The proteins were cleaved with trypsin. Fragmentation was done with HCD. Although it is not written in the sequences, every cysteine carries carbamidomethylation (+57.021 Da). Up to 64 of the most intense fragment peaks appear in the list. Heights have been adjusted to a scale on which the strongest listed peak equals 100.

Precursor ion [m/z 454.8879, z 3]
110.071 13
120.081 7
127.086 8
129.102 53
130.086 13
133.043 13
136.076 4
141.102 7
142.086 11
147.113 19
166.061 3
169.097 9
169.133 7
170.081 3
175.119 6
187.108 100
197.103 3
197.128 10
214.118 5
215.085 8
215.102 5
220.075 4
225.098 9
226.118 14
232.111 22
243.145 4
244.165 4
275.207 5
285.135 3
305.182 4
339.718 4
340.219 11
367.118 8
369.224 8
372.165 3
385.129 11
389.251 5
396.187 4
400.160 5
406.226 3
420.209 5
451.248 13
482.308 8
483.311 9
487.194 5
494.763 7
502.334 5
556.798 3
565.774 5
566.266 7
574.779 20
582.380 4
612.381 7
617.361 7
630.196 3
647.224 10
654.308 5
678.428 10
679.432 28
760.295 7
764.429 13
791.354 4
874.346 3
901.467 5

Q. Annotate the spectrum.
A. y1 (147.11), y2 (275.21), y3 (389.25), y4 (502.33), y5 (617.36), y6 (764.43), y7 2+ (451.25), y8 2+ (494.76), y9 2+ (574.78), b2 (215.10), y1-H2O (129.10), y1-NH3 (130.09), y9-H2O 2+ (565.77), y9-NH3 2+ (566.27), a2 (187.11), internal CSH-H2O (367.12), internal SHF (372.17), internal CSH (385.13), internal HFD (400.16), internal SHFD (487.19), imm(H) (110.07), imm(F) (120.08), imm(C(cam)) (133.04)

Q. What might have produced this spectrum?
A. DVCSHFDLNKK
How sure: secure, 99%

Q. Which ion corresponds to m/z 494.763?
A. m/z 494.763 is y8 2+: the last 8 residues (SHFDLNKK), charge 2+.

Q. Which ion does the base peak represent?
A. At m/z 187.108 the ion is a2, which denotes the first 2 residues (DV), charge 1+, minus CO.